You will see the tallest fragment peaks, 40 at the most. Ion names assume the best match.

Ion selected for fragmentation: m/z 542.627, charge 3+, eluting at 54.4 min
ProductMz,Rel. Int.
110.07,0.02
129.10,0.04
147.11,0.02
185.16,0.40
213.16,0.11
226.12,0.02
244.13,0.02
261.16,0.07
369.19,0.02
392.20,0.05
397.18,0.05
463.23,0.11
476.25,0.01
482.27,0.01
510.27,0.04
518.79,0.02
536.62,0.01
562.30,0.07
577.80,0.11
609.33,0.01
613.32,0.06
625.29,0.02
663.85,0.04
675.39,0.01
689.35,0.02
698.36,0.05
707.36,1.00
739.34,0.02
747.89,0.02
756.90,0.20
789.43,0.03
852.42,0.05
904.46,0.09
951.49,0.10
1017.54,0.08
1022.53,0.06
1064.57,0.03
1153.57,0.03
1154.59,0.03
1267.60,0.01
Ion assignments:
  110.07 imm(H)
  129.10 y(1)-H2O+
  147.11 y(1)+
  185.16 a(2)+
  213.16 b(2)+
  244.13 y(2)-NH3+
  261.16 y(2)+
  392.20 y(3)+
  397.18 internal STAH
  463.23 y(4)+
  476.25 b(9)++
  536.62 p-H2O+++
  562.30 y(5)+
  577.80 y(10)++
  609.33 b(6)+
  613.32 y(11)++
  663.85 y(12)++
  675.39 y(6)+
  698.36 y(13)-H2O++
  707.36 y(13)++
  747.89 y(14)-H2O++
  756.90 y(14)++
  789.43 y(7)+
  904.46 y(8)+
  951.49 b(9)+
  1017.54 y(9)+
  1064.57 b(10)+
  1154.59 y(10)+
Top hit: LVSTAHIDNLVAMNK [0.99]
Mods: none | Theoretical neutral mass: 1624.8607 Da | Share of listed intensity explained: 90% | Backbone bonds with an ion: 14 of 14 | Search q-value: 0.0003 | Neutral mass: 1624.859 Da

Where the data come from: Organisms in this study: Yarrowia lipolytica and Rhodotorula toruloides. Sample conditions: strain: IFO0880; material: cells; method: label-free data-dependent acquisition, Orbitrap Fusion Lumos. Cleavage enzyme: trypsin. The fragmentation method was HCD.